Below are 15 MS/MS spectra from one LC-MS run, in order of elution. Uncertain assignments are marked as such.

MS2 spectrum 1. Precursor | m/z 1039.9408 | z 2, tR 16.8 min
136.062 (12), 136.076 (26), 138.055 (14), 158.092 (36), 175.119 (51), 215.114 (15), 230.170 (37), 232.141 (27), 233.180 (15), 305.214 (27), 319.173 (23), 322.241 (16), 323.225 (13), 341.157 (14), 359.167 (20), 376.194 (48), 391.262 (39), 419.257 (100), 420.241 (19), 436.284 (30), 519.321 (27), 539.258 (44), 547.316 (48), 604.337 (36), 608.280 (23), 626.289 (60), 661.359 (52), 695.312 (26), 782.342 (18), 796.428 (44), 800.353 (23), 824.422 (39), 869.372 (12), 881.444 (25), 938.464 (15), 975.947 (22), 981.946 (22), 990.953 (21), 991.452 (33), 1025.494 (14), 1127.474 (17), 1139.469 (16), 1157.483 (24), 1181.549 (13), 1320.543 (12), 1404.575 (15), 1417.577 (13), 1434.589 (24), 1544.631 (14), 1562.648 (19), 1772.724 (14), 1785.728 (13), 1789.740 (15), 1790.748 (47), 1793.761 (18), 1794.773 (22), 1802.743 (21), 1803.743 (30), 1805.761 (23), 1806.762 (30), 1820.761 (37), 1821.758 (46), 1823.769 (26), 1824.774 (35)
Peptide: [TMTpro]-NQGGYGGSSSSS[Phospho]SYGSGR [possible, 50%]; else [TMTpro]-NQGGYGGSSSSSS[Phospho]YGSGR [unlikely, 25%]; else [TMTpro]-NQGGYGGSSS[Phospho]SSSYGSGR [unlikely, 20%]
Positional isomers that this scan does not fully resolve.
Assignments (best match): 419.26: b1, 626.29: y6, 661.36: b4, 175.12: y1, 376.19: y4, 547.32: b2, 539.26: y5, 796.43: a5, 824.42: b5, 391.26: a1, 158.09: y1-NH3, 604.34: b3, 991.45: parent-H3PO4++ isotope, 232.14: y2, 519.32: a2, 305.21: intact tag, 695.31: y7-H3PO4, 136.08: imm(Y), 881.44: b6, 1434.59: y16-H3PO4, 1157.48: y13-H3PO4, 319.17: y3, 608.28: y6-H2O, 990.95: parent-H3PO4++, 359.17: y4-NH3, 1562.65: y17-H3PO4, 782.34: y8-H3PO4, 938.46: b7, 215.11: y2-NH3, 1025.49: b8, 1181.55: b10-H2O, 1320.54: y14-H3PO4, 869.37: y9-H3PO4

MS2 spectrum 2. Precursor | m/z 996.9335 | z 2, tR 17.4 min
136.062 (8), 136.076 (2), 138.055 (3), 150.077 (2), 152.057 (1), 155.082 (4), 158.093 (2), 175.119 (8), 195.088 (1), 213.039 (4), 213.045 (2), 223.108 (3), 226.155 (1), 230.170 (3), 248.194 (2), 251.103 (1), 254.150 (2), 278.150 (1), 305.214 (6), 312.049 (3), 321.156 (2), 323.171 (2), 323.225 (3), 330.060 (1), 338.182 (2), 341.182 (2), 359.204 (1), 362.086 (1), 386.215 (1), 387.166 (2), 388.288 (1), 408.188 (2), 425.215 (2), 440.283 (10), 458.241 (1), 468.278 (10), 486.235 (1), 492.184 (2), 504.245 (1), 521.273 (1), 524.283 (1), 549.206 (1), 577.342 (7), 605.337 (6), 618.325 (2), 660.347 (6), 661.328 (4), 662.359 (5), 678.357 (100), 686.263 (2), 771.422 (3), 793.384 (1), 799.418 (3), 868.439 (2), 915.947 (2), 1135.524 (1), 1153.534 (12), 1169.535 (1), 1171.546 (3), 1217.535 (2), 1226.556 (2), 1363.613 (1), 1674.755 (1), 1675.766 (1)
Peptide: [TMTpro]-YHGHS[Phospho]M[Oxidation]SDPGVSYR [likely, 75%]; else [TMTpro]-YHGHSM[Oxidation]S[Phospho]DPGVSYR [unlikely, 25%]
Positional isomers that this scan does not fully resolve.
Assignments (best match): 678.36: y6, 440.28: a1, 468.28: b1, 175.12: y1, 577.34: a2, 660.35: y6-H2O, 605.34: b2, 305.21: intact tag, 662.36: b3, 155.08: PG internal, 661.33: y6-NH3, 799.42: b4, 771.42: a4, 223.11: SY-CO internal, 425.22: y3, 254.15: PGV internal, 1217.54: b8-H3PO4, 338.18: y2, 408.19: y3-NH3, 341.18: PGVS internal, 136.08: imm(Y), 158.09: y1-NH3, 321.16: y2-NH3, 868.44: b5-H3PO4, 504.25: PGVSY internal, 195.09: HG internal, 524.28: y4, 251.10: SY internal, 793.38: y7, 362.09: GHS[Phospho] internal

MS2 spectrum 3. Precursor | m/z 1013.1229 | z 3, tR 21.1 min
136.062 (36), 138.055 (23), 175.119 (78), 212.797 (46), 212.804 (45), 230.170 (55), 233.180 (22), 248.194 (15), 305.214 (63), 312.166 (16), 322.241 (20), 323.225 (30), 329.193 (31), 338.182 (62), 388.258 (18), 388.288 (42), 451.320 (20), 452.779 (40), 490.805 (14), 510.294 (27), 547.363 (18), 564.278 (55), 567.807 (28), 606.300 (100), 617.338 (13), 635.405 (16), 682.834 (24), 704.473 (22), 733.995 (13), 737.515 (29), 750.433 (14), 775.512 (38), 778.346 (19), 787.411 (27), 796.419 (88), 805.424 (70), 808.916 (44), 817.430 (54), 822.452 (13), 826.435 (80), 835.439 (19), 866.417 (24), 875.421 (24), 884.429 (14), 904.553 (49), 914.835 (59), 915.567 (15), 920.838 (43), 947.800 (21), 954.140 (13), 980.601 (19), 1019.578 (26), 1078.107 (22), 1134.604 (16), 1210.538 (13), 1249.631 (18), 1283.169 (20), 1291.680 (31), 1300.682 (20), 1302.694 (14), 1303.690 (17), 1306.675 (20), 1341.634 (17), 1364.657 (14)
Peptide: [TMTpro]-K[TMTpro]QES[Phospho]S[Phospho]DDDDDDDEAPK[TMTpro]R [confident, 99%]
Calculated monoisotopic mass: 3036.3420 Da; Precursor error: +1.6 ppm; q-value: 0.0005
Assignments: 175.12: y1, 305.21: intact tag, 904.55: y5, 452.78: y5++, 775.51: y4, 737.52: b1, 567.81: y7++, 510.29: y6++, 1019.58: y6, 682.83: y9++, 704.47: y3, 388.26: y4++, 1249.63: y8, 1134.60: y7, 1364.66: y9

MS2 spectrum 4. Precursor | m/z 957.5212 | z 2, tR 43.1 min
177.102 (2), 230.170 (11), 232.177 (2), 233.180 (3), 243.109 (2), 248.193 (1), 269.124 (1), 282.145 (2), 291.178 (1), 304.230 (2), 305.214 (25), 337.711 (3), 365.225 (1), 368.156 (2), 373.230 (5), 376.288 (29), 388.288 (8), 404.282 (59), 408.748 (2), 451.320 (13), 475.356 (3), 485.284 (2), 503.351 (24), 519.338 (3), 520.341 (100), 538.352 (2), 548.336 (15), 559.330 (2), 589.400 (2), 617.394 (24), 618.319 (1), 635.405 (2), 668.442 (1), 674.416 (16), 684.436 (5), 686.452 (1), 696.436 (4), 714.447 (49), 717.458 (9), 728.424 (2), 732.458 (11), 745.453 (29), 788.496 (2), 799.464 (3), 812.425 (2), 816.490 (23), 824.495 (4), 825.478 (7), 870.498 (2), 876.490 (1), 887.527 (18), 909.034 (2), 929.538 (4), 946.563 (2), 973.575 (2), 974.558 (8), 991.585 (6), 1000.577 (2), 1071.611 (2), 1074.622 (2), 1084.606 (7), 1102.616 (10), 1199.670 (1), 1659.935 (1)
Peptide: [TMTpro]-VVNGAAASQPPS[Phospho]K[TMTpro] [confident, 99%]
Calculated monoisotopic mass: 1913.0269 Da; Precursor error: +0.5 ppm; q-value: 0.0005
Assignments: 520.34: y2-H3PO4, 404.28: b1, 714.45: y4-H3PO4, 745.45: b5, 376.29: a1, 305.21: intact tag, 503.35: b2, 617.39: b3, 816.49: b6, 887.53: b7, 674.42: b4, 451.32: y1, 1102.62: b9, 717.46: a5, 974.56: b8, 1084.61: b9-H2O, 929.54: y6-H3PO4, 475.36: a2, 799.46: b6-NH3, 728.42: b5-NH3, 589.40: a3, 788.50: a6, 1000.58: y7-H3PO4, 946.56: a8, 1074.62: a9, 1071.61: y8-H3PO4, 870.50: b7-NH3, 812.43: y4, 243.11: NGA internal, 618.32: y2, 1199.67: b10

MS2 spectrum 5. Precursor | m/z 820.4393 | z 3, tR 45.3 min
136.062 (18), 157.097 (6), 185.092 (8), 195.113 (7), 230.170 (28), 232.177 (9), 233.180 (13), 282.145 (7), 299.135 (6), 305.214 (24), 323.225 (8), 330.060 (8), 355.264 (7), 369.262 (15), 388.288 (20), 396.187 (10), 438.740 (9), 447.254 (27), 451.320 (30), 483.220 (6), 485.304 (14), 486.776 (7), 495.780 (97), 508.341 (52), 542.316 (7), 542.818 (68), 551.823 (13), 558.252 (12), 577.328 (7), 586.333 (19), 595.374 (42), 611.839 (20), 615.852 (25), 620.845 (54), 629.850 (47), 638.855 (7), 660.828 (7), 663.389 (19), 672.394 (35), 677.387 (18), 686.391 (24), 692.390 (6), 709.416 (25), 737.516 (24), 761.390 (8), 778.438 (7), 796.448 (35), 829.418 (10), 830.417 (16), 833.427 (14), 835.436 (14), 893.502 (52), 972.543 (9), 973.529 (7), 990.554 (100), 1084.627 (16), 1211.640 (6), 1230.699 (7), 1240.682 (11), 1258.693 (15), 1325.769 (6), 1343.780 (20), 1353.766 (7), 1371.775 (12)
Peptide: [TMTpro]-K[TMTpro]YS[Phospho]DSSLPPSNSGK[TMTpro] [probable, 95%]; else [TMTpro]-K[TMTpro]YSDS[Phospho]SLPPSNSGK[TMTpro] [unlikely, 5%]
Positional isomers that this scan does not fully resolve.
Calculated monoisotopic mass: 2458.2927 Da; Precursor error: +1.4 ppm
Assignments (best match): 990.55: y7, 495.78: y7++, 542.82: b4-H3PO4++, 508.34: y2, 893.50: y6, 629.85: b6-H3PO4++, 595.37: y3, 796.45: y5, 451.32: y1, 447.25: y6++, 709.42: y4, 737.52: b1, 305.21: intact tag, 686.39: b7-H3PO4++, 586.33: b5-H3PO4++, 1084.63: b4-H3PO4, 1258.69: b6-H3PO4, 369.26: b1++, 485.30: b3-H3PO4++, 1371.78: b7-H3PO4, 396.19: PPSN internal, 438.74: y6-NH3++, 972.54: y7-H2O, 185.09: PS internal, 195.11: PP internal, 778.44: y5-H2O, 973.53: y7-NH3, 486.78: y7-H2O++, 282.15: PPS internal, 157.10: PS-CO internal, 299.14: PSN internal, 692.39: y4-NH3, 483.22: PPSNS internal

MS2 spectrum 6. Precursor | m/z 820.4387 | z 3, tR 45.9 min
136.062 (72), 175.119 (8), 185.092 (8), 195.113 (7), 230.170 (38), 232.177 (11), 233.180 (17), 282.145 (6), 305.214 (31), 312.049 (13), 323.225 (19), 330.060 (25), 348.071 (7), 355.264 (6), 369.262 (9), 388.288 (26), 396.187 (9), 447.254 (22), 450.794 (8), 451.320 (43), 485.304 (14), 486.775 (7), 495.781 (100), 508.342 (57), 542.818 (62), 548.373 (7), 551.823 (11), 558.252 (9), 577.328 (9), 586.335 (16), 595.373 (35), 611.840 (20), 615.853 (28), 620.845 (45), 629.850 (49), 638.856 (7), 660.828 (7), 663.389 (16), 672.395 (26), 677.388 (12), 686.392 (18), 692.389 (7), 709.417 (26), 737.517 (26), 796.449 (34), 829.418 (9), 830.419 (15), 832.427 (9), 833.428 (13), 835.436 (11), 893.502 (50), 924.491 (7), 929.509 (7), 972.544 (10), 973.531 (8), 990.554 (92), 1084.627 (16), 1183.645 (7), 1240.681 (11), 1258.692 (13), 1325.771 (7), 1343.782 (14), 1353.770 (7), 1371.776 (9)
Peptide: [TMTpro]-K[TMTpro]YS[Phospho]DSSLPPSNSGK[TMTpro] [probable, 95%]
Calculated monoisotopic mass: 2458.2927 Da; Precursor error: +0.7 ppm
Assignments: 495.78: y7++, 990.55: y7, 542.82: b4-H3PO4++, 508.34: y2, 893.50: y6, 629.85: b6-H3PO4++, 451.32: y1, 595.37: y3, 796.45: y5, 305.21: intact tag, 709.42: y4, 737.52: b1, 447.25: y6++, 686.39: b7-H3PO4++, 586.34: b5-H3PO4++, 1084.63: b4-H3PO4, 485.30: b3-H3PO4++, 1258.69: b6-H3PO4, 972.54: y7-H2O, 832.43: b9++, 1371.78: b7-H3PO4, 396.19: PPSN internal, 369.26: b1++, 973.53: y7-NH3, 450.79: b2++, 185.09: PS internal, 195.11: PP internal, 692.39: y4-NH3, 486.78: y7-H2O++, 282.15: PPS internal

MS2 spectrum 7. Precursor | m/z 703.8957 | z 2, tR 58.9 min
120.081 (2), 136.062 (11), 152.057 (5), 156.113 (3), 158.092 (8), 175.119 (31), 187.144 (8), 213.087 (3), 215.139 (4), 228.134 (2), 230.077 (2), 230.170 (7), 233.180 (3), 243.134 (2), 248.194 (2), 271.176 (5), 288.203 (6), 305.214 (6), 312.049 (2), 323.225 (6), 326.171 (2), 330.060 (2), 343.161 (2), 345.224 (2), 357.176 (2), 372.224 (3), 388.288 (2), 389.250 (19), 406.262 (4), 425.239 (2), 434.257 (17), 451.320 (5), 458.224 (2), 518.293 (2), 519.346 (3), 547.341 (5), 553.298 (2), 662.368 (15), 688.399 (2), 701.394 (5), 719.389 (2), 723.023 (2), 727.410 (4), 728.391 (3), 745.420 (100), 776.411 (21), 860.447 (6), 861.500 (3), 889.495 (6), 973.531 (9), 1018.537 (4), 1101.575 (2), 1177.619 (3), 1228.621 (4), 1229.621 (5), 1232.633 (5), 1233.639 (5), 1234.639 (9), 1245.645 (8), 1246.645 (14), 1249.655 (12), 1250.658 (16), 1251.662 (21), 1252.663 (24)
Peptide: [TMTpro]-EIDGGLETLR [confident, 99%]
Calculated monoisotopic mass: 1405.7737 Da; Precursor error: +2.2 ppm; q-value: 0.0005
Assignments: 745.42: y7, 175.12: y1, 776.41: b5, 389.25: y3, 434.26: b1, 662.37: b3, 973.53: y9, 158.09: y1-NH3, 187.14: TL-CO internal, 288.20: y2, 305.21: intact tag, 860.45: y8, 889.50: b6, 547.34: b2, 271.18: y2-NH3, 727.41: y7-H2O, 215.14: TL internal, 406.26: a1, 1018.54: b7, 861.50: a6, 728.39: y7-NH3, 372.22: y3-NH3, 519.35: a2, 719.39: b4, 688.40: y6, 518.29: y4, 243.13: LE internal, 357.18: GGLE internal, 1101.58: b8-H2O, 343.16: IDGG internal, 230.08: DGG internal, 228.13: GGL internal

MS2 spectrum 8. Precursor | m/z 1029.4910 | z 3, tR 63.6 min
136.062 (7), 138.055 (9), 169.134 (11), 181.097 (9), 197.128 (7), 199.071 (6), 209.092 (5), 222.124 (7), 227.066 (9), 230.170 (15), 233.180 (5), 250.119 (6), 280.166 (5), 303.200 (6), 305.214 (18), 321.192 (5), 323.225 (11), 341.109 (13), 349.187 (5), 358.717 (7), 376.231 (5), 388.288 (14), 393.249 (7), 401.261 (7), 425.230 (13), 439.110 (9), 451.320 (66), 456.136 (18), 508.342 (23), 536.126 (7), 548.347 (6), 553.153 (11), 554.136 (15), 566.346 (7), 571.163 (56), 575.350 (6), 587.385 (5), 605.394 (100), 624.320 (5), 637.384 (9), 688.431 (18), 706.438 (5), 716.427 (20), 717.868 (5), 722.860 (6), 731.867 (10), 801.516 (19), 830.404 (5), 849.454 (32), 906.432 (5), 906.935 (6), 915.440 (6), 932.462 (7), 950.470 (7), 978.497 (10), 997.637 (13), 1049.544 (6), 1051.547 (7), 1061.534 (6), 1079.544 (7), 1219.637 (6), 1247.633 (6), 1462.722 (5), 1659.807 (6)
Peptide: [TMTpro]-SRWDETPASQM[Oxidation]GGST[Phospho]PVLT[Phospho]PGK[TMTpro] [likely, 75%]; else [TMTpro]-SRWDETPASQM[Oxidation]GGS[Phospho]TPVLT[Phospho]PGK[TMTpro] [unlikely, 20%]
Positional isomers that this scan does not fully resolve.
Assignments (best match): 605.39: y3, 451.32: y1, 849.45: b4, 508.34: y2, 801.52: y5-H3PO4, 688.43: y4-H3PO4, 305.21: intact tag, 997.64: y7-H3PO4, 425.23: b4++, 169.13: PV-CO internal, 978.50: b5, 731.87: b10++, 1079.54: b6, 197.13: PV internal, 1051.55: a6, 401.26: y5-H3PO4++, 1219.64: a8, 303.20: y3++, 548.35: b2, 1659.81: b13-CH4SO, 722.86: b10-H2O++, 1061.53: b6-H2O, 1247.63: b8, 587.39: y3-H2O, 624.32: b8++, 706.44: a3, 1462.72: b10

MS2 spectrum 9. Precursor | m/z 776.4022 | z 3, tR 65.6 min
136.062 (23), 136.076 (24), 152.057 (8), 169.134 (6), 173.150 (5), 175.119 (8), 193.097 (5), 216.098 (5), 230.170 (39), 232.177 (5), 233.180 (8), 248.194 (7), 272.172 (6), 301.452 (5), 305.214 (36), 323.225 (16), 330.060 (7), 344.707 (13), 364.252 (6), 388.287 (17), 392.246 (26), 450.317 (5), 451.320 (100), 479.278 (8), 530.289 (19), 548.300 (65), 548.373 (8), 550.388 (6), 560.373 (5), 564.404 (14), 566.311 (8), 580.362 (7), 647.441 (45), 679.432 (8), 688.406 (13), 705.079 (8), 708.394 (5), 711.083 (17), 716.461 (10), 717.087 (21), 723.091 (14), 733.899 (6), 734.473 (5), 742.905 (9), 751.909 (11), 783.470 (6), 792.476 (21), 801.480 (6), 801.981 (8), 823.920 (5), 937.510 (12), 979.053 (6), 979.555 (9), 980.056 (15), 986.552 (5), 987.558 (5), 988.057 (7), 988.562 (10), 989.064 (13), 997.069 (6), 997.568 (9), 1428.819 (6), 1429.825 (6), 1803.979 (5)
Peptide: [TMTpro]-SSS[Phospho]PVT[Phospho]ELTARSPVK[TMTpro] [possible, 40%]; else [TMTpro]-SSS[Phospho]PVTELTARS[Phospho]PVK[TMTpro] [unlikely, 35%]; else [TMTpro]-SSS[Phospho]PVTELT[Phospho]ARSPVK[TMTpro] [unlikely, 15%]
Positional isomers that this scan does not fully resolve.
Assignments (best match): 451.32: y1, 548.30: b3-H3PO4, 647.44: y3, 305.21: intact tag, 392.25: b1, 792.48: y12-H3PO4++, 716.46: y4-H2O, 479.28: b2, 550.39: y2, 364.25: a1, 734.47: y4

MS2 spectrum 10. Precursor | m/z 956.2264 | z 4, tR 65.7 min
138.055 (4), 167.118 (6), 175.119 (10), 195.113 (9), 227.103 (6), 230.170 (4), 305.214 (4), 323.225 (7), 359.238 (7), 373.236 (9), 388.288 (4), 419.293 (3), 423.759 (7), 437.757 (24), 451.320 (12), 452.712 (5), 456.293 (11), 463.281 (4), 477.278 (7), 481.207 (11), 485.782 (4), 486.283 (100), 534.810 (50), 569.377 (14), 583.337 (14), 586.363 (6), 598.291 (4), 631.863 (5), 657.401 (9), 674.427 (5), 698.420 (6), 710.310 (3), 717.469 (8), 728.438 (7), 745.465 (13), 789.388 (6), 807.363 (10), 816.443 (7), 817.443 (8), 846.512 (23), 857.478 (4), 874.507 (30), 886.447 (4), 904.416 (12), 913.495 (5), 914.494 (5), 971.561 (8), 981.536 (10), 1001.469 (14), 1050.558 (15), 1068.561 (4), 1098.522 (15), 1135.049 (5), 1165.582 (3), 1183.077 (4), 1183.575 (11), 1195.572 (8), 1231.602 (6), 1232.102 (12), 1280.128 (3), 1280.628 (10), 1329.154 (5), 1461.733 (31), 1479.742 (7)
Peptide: [TMTpro]-RAAAAEPPPPPPPPPREDDPAQDS[Phospho]GPEELPLAR [confident, 99%]
Calculated monoisotopic mass: 3820.8746 Da; Precursor error: +0.5 ppm; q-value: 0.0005
Assignments: 486.28: b7++, 534.81: b8++, 1461.73: y14-H3PO4, 874.51: b6, 437.76: b6++, 846.51: a6, 1050.56: y10-H3PO4, 583.34: b9++, 569.38: y5, 745.47: b5, 1232.10: y23-H3PO4++ isotope, 456.29: y4, 981.54: y9, 175.12: y1, 657.40: b4-NH3, 373.24: b5++, 195.11: PP internal, 971.56: b7, 717.47: a5, 359.24: y3, 728.44: b5-NH3, 477.28: b7-H2O++, 698.42: y6, 1231.60: y23-H3PO4++, 586.36: b3-NH3, 227.10: EP internal, 167.12: PP-CO internal, 674.43: b4, 631.86: b10++, 857.48: b6-NH3, 305.21: intact tag, 1183.08: y22-H3PO4++, 1165.58: y11-H3PO4, 710.31: PPREDD internal, 1280.13: y24-H3PO4++

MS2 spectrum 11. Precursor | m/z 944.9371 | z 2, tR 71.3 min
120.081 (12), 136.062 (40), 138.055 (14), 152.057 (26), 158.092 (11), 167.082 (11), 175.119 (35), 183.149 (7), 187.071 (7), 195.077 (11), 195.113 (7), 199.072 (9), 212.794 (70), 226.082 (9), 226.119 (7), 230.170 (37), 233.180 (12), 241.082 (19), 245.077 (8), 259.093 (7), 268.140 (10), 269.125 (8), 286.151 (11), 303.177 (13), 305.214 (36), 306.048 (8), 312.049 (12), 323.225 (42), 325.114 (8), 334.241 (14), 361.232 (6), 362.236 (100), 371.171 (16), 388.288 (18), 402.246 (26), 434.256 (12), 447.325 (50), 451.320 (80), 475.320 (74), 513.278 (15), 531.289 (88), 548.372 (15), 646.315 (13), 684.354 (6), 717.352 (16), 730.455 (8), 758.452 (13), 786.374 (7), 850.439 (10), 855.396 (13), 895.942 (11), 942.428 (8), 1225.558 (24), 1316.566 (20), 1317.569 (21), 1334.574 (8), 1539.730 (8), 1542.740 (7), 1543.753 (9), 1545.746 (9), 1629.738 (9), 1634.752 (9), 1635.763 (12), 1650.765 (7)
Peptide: [TMTpro]-GLPWSC[Carbamidomethyl]S[Phospho]ADEVQR [likely, 75%]; else [TMTpro]-GLPWS[Phospho]C[Carbamidomethyl]SADEVQR [unlikely, 20%]
Positional isomers that this scan does not fully resolve.
Assignments (best match): 362.24: b1, 531.29: y4, 475.32: b2, 447.33: a2, 305.21: intact tag, 175.12: y1, 402.25: y3, 1317.57: y11-H3PO4 isotope, 1316.57: y11-H3PO4, 371.17: PWS internal, 717.35: y6, 513.28: y4-H2O, 334.24: a1, 758.45: b4, 646.32: y5, 303.18: y2, 158.09: y1-NH3, 286.15: y2-NH3, 895.94: parent-H3PO4++, 730.46: a4, 245.08: DE internal, 187.07: AD internal, 786.37: y7-H3PO4

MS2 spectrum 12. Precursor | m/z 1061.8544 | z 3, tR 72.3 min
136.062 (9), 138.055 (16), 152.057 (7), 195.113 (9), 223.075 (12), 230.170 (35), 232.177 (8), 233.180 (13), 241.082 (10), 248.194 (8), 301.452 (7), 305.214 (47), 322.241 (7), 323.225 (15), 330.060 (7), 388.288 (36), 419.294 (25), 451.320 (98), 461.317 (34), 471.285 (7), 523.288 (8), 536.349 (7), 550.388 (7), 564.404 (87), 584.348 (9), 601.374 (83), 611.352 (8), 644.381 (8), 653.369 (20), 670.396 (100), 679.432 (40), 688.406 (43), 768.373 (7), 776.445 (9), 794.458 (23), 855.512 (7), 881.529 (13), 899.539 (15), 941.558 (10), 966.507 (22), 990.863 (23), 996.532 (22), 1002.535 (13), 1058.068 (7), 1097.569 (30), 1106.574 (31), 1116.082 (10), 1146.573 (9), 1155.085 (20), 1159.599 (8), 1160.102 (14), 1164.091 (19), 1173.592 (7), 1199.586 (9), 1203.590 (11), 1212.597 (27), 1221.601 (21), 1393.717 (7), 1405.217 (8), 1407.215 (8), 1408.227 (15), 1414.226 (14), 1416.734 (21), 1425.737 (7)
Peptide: [TMTpro]-RGTS[Phospho]PRPPEGGLGYS[Phospho]QLGDDDLK[TMTpro] [possible, 55%]; else [TMTpro]-RGTS[Phospho]PRPPEGGLGY[Phospho]SQLGDDDLK[TMTpro] [unlikely, 30%]
Positional isomers that this scan does not fully resolve.
Assignments (best match): 451.32: y1, 564.40: y2, 601.37: b3-H2O, 305.21: intact tag, 688.41: b4-H3PO4, 679.43: y3, 461.32: b1, 794.46: y4, 966.51: y6, 941.56: b6-H3PO4, 1199.59: y19++, 776.45: y4-H2O, 471.29: b6-H3PO4++, 768.37: b4-H2O

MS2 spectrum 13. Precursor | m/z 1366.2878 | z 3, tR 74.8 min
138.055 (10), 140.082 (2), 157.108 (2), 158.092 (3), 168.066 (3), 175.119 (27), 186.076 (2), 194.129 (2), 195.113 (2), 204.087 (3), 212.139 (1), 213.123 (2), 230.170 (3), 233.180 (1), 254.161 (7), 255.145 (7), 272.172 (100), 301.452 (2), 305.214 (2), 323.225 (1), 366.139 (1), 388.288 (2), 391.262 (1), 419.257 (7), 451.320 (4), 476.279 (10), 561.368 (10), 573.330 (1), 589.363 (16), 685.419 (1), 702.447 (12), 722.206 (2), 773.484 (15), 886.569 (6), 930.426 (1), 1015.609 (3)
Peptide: [TMTpro]-NGILAIEGTGS[Phospho]DVDDDM[Oxidation]SGDEK[TMTpro]QDNESNVDPR [unlikely, 35%]; else [TMTpro]-NGILAIEGTGSDVDDDM[Oxidation]S[Phospho]GDEK[TMTpro]QDNESNVDPR [unlikely, 25%]; else [TMTpro]-NGILAIEGT[Phospho]GSDVDDDM[Oxidation]SGDEK[TMTpro]QDNESNVDPR [unlikely, 25%]
Positional isomers that this scan does not fully resolve.
Assignments (best match): 272.17: y2, 175.12: y1, 589.36: b3, 773.48: b5, 702.45: b4, 561.37: a3, 476.28: b2, 419.26: b1, 255.15: y2-NH3, 254.16: y2-H2O, 886.57: b6, 158.09: y1-NH3, 1015.61: b7, 305.21: intact tag, 157.11: y1-H2O, 685.42: b4-NH3, 391.26: a1, 930.43: y8

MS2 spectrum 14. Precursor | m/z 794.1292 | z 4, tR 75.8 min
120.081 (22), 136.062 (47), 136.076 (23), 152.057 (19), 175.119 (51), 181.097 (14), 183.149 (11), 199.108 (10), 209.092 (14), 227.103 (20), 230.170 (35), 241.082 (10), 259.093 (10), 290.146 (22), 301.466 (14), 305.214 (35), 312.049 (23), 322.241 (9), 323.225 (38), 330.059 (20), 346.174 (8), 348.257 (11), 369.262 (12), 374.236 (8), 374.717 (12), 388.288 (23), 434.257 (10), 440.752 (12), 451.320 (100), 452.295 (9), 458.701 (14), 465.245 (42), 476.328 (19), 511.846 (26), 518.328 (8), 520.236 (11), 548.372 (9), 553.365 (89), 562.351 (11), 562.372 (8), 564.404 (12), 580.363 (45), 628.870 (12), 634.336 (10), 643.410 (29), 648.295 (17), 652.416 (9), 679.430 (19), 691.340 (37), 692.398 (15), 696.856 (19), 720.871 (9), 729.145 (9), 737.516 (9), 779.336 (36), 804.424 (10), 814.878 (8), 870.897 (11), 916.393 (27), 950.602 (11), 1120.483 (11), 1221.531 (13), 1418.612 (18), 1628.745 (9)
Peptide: [TMTpro]-K[TMTpro]LTAT[Phospho]PT[Phospho]PLGGM[Oxidation]TGFHMQTEDR [confident, 98%]
Calculated monoisotopic mass: 3172.4985 Da; Precursor error: -3.4 ppm; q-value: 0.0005
Assignments: 553.37: b5-H3PO4++, 175.12: y1, 779.34: y6, 305.21: intact tag, 916.39: y7, 511.85: b4++, 120.08: imm(F), 290.15: y2, 476.33: b3++, 1418.61: y13-CH4SO, 648.30: y5, 692.40: b7-H3PO4++, 458.70: y7++, 1221.53: y10, 369.26: b1++, 1120.48: y9, 520.24: y4, 737.52: b1, 1628.75: y15-CH4SO

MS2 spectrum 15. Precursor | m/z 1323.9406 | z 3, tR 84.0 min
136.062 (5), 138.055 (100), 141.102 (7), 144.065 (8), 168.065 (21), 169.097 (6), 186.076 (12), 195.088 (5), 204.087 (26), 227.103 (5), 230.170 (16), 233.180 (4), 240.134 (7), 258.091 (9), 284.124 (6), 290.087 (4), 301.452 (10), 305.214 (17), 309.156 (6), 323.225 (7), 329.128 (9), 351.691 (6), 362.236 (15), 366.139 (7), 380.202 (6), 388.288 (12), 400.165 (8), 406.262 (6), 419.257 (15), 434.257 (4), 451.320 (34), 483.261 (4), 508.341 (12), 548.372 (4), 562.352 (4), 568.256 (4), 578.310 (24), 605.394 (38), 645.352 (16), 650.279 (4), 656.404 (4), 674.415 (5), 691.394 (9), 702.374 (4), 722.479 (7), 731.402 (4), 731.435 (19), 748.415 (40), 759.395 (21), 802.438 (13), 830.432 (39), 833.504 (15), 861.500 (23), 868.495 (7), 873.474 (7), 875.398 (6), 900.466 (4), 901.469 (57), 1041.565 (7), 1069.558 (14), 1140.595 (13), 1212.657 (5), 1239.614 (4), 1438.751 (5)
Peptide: [TMTpro]-GGPEGGAAPAAPC[Carbamidomethyl]AAGSGPADTEMEEVFDHGS[Phospho]PGK[TMTpro] [probable, 90%]
Calculated monoisotopic mass: 3968.7843 Da; Precursor error: +3.9 ppm
Assignments: 901.47: b8, 830.43: b7, 605.39: y3, 451.32: y1, 759.40: b6, 731.44: y5-H3PO4, 305.21: intact tag, 645.35: b4, 419.26: b2, 362.24: b1, 1069.56: b10, 1140.60: b11, 802.44: a7, 508.34: y2, 329.13: APC[Carbamidomethyl] internal, 400.17: AAPC[Carbamidomethyl] internal, 868.50: y6-H3PO4, 240.13: AAP internal, 1041.57: a10, 873.47: a8, 284.12: GPE internal, 674.42: y4-H3PO4, 731.40: a6, 568.26: PAAPC[Carbamidomethyl]A internal, 702.37: b5

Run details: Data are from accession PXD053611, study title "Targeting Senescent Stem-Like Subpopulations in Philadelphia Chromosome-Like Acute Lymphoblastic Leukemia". The material is from Mus musculus. The study looks for mechanisms of therapeutic escape in CRLF2-rearranged Ph-like acute lymphoblastic leukemia patient-derived xenografts treated in vivo with the JAK inhibitor ruxolitinib. Leukemia cells harvested at five treatment timepoints from two xenograft models were combined in one TMT16 phosphoproteomics pool. The pool was fractionated, and each run is one fraction. The sample: run type: fraction series; material: leukemia cells from xenograft; health: CRLF2-rearranged Ph-like B-cell acute lymphoblastic leukemia; treatment: ruxolitinib in vivo; extract: TiO2 phosphopeptide enrichment; mixed channels: ruxolitinib 0, 3, 7, 28, 56 days in two xenograft models; fraction: 2. The proteins had been digested by trypsin. For these measurements the instrument was Q Exactive HF and fragmentation was done by HCD.